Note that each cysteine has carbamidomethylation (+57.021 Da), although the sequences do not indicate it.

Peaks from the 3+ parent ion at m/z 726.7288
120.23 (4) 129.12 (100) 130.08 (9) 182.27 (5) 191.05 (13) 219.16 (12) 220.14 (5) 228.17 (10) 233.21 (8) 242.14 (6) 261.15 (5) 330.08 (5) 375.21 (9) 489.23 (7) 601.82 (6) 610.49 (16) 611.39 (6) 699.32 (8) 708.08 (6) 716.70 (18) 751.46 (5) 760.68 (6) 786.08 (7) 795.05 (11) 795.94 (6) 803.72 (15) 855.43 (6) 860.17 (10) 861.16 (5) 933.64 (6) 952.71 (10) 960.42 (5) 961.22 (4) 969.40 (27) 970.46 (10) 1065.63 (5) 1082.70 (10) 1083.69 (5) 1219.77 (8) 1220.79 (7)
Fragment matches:
ion	m/z
y4	375.21
y5	489.23
y7	699.32
y8	855.43
y10	1082.70
y11	1219.77
y11++	610.49
y13++	716.70
y15++	803.72
y16++	860.17
y17++	933.64
b2	242.14
y1-H2O	129.12
y10-NH3	1065.63
y9 or y18++	969.40
y10 isotope	1083.69
y11 isotope	1220.79
Candidate: IKAFLSSPDHLNRPINGNGK
Confidence in the match: 99%
Other contenders: nothing close
Chemical formula: C96H156N30O28
Calculated mass: 2177.1705 Da
Precursor error: -2.7 ppm
Matched intensity: 62%
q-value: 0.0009
Precursor neutral mass: 2177.165 Da
Residues the ladder does not order: I1-K2, P8-D9, L11-N12, P14-I15, G17-K20

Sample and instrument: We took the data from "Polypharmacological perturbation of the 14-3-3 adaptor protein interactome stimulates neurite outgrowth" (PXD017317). The sample was sourced from Rattus norvegicus. Experimental condition: material: cortical neuron lysate; time: 7 days in vitro; extract: GST-14-3-3 epsilon pull-down. Protease for the digest: trypsin. Instrument | Orbitrap Fusion. MS2 resolution: low (0.5 m/z tolerance).